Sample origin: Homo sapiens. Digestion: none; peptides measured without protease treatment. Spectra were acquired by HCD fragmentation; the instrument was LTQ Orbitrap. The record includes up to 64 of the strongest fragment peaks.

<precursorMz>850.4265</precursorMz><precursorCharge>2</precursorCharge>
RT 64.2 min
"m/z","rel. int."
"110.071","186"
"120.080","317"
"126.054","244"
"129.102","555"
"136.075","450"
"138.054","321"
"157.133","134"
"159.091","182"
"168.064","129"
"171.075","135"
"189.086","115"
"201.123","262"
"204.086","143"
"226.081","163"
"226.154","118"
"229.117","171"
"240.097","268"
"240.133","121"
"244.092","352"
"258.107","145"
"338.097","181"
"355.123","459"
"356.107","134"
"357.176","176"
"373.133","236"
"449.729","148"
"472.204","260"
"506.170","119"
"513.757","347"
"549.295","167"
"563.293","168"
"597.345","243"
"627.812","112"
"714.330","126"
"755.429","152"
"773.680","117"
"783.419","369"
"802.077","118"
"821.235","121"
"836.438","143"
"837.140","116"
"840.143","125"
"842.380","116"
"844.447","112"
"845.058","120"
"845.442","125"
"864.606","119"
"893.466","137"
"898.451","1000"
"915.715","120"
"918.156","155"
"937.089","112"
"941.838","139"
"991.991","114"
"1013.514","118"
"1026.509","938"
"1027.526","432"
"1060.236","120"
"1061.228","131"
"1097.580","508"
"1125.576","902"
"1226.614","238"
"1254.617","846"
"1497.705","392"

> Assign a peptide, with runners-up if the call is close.
ALQRQWDQVEQDLA - very strong

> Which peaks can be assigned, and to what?
157.133 a(2); 159.091 W immonium; 355.123 EQD-H2O internal; 357.176 QVE internal; 373.133 EQD internal; 449.729 b(7) 2+; 472.204 DQVE internal; 513.757 b(8) 2+; 563.293 b(9) 2+; 597.345 b(5); 627.812 b(10) 2+; 755.429 a(6); 783.419 b(6); 898.451 b(7); 1026.509 b(8); 1097.580 a(9); 1125.576 b(9); 1254.617 b(10); 1497.705 b(12)

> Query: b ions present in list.
b5, b6, b7, b8, b9, b10 and b12.

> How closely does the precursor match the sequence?
m/z calculated: 850.4236. Resulting error: +3.5 ppm.

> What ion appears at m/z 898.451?
m/z 898.451 is due to b(7), that is, the first 7 residues (ALQRQWD), charge 1+.

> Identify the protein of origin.
N-acetylglucosamine-1-phosphotransferase subunit gamma (GNPTG, Q9UJJ9), residues 183 to 196.